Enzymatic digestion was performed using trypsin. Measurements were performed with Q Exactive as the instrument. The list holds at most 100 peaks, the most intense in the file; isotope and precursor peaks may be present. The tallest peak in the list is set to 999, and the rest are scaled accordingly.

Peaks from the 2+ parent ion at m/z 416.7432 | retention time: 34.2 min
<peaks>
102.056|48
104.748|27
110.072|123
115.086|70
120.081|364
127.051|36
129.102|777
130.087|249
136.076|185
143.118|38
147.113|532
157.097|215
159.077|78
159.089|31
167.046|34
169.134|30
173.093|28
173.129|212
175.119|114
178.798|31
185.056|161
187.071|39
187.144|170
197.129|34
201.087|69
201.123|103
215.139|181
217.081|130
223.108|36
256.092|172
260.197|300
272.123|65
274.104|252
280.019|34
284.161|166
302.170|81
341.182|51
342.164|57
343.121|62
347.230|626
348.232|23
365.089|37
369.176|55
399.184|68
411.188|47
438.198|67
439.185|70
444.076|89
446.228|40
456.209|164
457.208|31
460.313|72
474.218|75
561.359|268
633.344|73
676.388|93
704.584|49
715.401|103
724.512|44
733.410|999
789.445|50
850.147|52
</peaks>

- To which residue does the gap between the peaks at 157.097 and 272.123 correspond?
  Observed 115.026, residue mass 115.027, matched to aspartate (D).

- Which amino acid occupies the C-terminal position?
  The residue is lysine (K).

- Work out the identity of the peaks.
  147.11 is y1 +K, 260.20 is y2 +L, 347.23 is y3 +S, 460.31 is y4 +L, 561.36 is y5 +T, 676.39 is y6 +D, 733.41 is y7 +G, 157.10 is b2 +VG, 272.12 is b3 +D, 130.09 is y1-NH3, 715.40 is y7-H2O, 129.10 is a2, 173.13 is LS-CO internal, 187.14 is TL-CO internal, 197.13 is TL-H2O internal, 201.12 is LS internal, 215.14 is TL internal, 217.08 is DT internal, 256.09 is GDT-H2O internal, 274.10 is GDT internal, 284.16 is TLS-H2O internal, 302.17 is TLS internal, 348.23 is y3 isotope

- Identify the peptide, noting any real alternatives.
  * VGDTLSLK, 0.99

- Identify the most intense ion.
  The peak at m/z 733.410 is assigned to y7, which represents the last 7 residues (GDTLSLK), charge 1+.

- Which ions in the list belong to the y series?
  y1, y2, y3, y4, y5, y6 and y7.